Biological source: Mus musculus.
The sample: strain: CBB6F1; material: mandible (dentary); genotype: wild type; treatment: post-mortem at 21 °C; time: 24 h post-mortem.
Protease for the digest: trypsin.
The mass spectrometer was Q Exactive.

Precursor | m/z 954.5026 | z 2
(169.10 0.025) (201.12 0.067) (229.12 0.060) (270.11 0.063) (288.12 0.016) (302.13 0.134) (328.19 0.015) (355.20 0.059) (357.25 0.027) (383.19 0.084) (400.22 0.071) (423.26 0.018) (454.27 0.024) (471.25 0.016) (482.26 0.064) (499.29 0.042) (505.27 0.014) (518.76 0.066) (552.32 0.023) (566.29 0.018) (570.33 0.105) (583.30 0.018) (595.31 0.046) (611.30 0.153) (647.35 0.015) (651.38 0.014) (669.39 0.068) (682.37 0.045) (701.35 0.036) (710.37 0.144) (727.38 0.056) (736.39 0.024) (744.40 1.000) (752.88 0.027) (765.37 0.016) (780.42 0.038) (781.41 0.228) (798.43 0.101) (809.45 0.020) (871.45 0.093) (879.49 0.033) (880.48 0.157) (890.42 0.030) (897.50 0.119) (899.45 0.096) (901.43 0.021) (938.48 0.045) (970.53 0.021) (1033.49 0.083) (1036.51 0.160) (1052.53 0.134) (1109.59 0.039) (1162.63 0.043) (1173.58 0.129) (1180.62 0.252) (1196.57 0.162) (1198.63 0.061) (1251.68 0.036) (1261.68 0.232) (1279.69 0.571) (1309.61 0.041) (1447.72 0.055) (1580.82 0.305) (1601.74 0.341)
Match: DIVPGDIVEVAVGDKVPAD
Probability correct: 99%
Other candidates: none found
Calculated mass: 1906.9888 Da
Matched intensity: 27%
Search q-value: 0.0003
Termini: one end was not made by the enzyme
Labelled peaks: a2+ = 201.12 | b2+ = 229.12 | int. PGD = 270.11 | y3+ = 302.13 | b3+ = 328.19 | y4-H2O+ = 383.19 | int. VGDK = 400.22 | a5+ = 454.27 | b5+ = 482.26 | int. PGDIVE = 611.30 | y13-H2O++ = 647.35 | y7+ = 701.35 | b7+ = 710.37 | y9+ = 871.45 | b9+ = 938.48 | y10+ = 970.53 | y12-H2O+ = 1180.62 | y12+ = 1198.63 | y16+ = 1580.82